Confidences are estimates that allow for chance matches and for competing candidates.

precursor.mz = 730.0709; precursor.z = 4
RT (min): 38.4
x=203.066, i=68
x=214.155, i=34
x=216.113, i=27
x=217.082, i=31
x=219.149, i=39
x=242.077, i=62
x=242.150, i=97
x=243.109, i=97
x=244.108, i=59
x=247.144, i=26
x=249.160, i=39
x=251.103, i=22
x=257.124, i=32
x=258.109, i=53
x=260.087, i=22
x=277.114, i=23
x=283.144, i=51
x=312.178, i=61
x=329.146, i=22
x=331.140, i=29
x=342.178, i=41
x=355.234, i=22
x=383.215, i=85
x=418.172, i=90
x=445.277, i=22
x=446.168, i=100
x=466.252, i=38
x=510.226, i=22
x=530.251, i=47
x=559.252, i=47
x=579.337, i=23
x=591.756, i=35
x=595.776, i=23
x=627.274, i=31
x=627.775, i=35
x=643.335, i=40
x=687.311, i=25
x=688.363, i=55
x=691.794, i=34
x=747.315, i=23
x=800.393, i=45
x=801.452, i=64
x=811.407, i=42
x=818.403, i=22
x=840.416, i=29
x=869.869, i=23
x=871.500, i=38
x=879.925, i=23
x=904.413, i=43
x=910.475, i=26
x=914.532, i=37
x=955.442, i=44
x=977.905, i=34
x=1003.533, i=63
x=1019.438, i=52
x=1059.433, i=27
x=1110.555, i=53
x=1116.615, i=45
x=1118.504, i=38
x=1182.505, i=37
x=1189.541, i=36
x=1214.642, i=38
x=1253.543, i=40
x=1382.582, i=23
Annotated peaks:
203.066 b2
242.077 b3-18
260.087 b3
312.178 y2
329.146 int QEA
331.140 int SGW
355.234 int IQL
383.215 y3
418.172 a4
446.168 b4
466.252 y4-64
510.226 y8^2+
530.251 y4
559.252 b5
579.337 y5-64
591.756 y9^2+
627.274 y10^2+
627.775 y10^2+ 13C
643.335 y5
687.311 b6
691.794 y11^2+
747.315 y12-17^2+
800.393 b7
840.416 y7-64
869.869 y14^2+
904.413 y7
955.442 y8-64
977.905 y16^2+
1019.438 y8
1059.433 y17^2+
1118.504 y9-64
1182.505 y9
1189.541 y10-64
1253.543 y10
1382.582 y11
Peptide: DSGWIQLYSENNQEAYDNM[Oxidation]LM[Oxidation]AHR (99%)
Mods: oxidation on M19 and oxidation on M21; Elemental formula: C123H181N35O44S2; Monoisotopic mass: 2916.2443 Da; Error: +3.5 ppm; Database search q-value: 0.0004; Source protein: Pyruvate flavodoxin/ferredoxin oxidoreductase domain protein (Cthe_2392, A3DI15); Taxon: Acetivibrio thermocellus

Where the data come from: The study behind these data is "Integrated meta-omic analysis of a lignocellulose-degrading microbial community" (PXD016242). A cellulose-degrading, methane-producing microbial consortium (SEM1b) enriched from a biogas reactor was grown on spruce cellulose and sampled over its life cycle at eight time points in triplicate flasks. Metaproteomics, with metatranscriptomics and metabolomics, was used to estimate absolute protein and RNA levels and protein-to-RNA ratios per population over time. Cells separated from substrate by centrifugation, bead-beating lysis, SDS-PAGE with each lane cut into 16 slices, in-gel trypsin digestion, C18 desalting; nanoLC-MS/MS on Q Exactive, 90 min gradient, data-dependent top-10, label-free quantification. Conditions of this sample: organism: SEM1b microbial consortium (Ruminiclostridium thermocellum, Coprothermobacter proteolyticus, Methanothermobacter thermautotrophicus and others); material: cells from culture; medium: spruce cellulose medium; time: 38 h. Proteins were subjected to digestion with trypsin. Spectra were recorded on Q Exactive using HCD fragmentation.